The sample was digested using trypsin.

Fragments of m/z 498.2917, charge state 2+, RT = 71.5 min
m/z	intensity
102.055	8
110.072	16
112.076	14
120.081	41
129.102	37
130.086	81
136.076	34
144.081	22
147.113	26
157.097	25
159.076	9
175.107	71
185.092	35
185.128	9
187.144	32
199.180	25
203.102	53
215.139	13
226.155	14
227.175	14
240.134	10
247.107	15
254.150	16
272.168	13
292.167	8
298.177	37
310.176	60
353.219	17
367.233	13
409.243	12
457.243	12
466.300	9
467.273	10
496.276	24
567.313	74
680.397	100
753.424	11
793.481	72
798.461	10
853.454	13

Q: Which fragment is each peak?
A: 129.102 y1-H2O, 130.086 y1-NH3, 136.076 Imm-Y, 147.113 y1, 159.076 internal AS, 175.107 a2, 185.092 b2-H2O, 185.128 internal IA, 187.144 internal TI-CO, 199.180 internal II-CO, 203.102 b2, 215.139 internal TI, 227.175 internal II, 292.167 y2-H2O, 298.177 b3-H2O, 310.176 y2, 409.243 y3, 496.276 y4, 567.313 y5, 680.397 y6, 793.481 y7

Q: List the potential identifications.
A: TTIIASVYK, probability 99%

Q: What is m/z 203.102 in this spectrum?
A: The signal at m/z 203.102 corresponds to b2, namely the first 2 residues (TT), charge 1+.

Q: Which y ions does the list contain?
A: y1, y2, y3, y4, y5, y6 and y7.

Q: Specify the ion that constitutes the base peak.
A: Assignment for m/z 680.397: y6, i.e. the last 6 residues (IASVYK), charge 1+.

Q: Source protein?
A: ATP-binding cassette sub-family C member 2 (Abcc2, Q8VI47), residues 392 to 400; number of other genes with the same peptide: 1.